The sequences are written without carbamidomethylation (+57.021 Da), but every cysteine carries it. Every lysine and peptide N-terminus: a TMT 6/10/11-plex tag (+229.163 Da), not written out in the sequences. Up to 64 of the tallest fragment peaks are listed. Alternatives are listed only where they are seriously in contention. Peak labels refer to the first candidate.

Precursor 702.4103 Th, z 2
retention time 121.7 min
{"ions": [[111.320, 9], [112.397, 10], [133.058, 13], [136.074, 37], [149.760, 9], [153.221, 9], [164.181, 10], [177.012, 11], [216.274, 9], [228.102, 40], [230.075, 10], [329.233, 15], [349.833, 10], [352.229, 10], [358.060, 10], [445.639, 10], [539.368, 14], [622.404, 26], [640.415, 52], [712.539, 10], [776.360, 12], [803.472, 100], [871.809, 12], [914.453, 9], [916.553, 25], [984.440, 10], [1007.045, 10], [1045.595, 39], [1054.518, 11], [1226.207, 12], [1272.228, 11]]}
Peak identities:
ion	m/z
y(1) +N	133.058
b(1) +V	329.233
b(3) +PI	539.368
b(4) +T	640.415
b(5) +Y	803.472
b(6) +L	916.553
b(7) +E	1045.595
b(4)-H2O	622.404
immonium Y	136.074
Match: VPITYLELLN (99%)
Modifications: only the fixed ones
Monoisotopic mass: 1402.8275 Da
Intensity explained: 56%
Source protein: Endophilin-B1 (Sh3glb1, Q9JK48)
Protein positions: 356-365

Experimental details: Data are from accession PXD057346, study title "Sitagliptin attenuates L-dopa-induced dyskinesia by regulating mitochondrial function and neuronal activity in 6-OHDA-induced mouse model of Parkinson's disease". The biological material was derived from Mus musculus. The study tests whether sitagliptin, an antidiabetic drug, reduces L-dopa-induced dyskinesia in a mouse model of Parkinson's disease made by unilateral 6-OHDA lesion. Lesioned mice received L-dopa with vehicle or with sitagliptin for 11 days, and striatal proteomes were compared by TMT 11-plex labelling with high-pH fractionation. Striatal proteins digested on S-Trap with trypsin/LysC, TMT 11-plex labelled, pooled, high-pH reversed-phase fractionated into 24 fractions; nanoLC on C18 with Orbitrap Exploris 240 plus FAIMS Pro (CV -45/-60), HCD MS/MS. The enzyme used for digestion was trypsin. The fragmentation method was HCD, and the measurements were made on Orbitrap Exploris 240.